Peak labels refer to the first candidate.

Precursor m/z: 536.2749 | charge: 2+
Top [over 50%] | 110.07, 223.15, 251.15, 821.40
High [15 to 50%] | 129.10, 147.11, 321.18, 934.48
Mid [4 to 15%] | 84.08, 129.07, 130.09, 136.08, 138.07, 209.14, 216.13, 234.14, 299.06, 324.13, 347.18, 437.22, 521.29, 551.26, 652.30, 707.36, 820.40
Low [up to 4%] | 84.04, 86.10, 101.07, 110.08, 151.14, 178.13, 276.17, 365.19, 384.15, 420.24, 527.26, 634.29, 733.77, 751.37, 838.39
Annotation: 147.11 y1 +K; 234.14 y2 +S; 321.18 y3 +S; 420.24 y4 +V; 521.29 y5 +T; 707.36 y7 +AD; 821.40 y8 +N; 934.48 y9 +L; 251.15 b2 +HL; 365.19 b3 +N; 551.26 b5 +AD; 652.30 b6 +T; 751.37 b7 +V; 838.39 b8 +S; 129.10 y1-18; 130.09 y1-17; 216.13 y2-18; 347.18 b3-18; 634.29 b6-18; 820.40 b8-18; 223.15 a2; 527.26 prec-18^2+; 84.08 K-17 immonium; 86.10 L/I immonium; 110.07 H immonium
Hits:
  HLNADTVSSK, probability 99%
Modifications: none | Cleavages seen: 8 of 9 | From protein: AP-2 complex subunit beta (AP2B1, P63010) | Residues: 858-867 | Measured neutral mass: 1070.535 Da

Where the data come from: The sample comes from Homo sapiens. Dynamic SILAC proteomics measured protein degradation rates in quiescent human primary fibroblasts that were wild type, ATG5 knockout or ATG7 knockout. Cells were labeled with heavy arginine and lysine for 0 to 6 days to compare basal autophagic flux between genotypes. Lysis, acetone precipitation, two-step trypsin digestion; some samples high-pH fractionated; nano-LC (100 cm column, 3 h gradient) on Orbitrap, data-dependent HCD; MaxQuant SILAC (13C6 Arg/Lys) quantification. Recorded for this sample: strain: HCA2-hTert; material: primary fibroblasts; genotype: wild type; treatment: heavy SILAC labeling (13C6 Arg, 13C6 Lys); time: 4 days of labeling; medium: SILAC MEM with 15% dialyzed FBS; setting: confluent quiescent culture; fraction: 3. The experiment used HCD for fragmentation.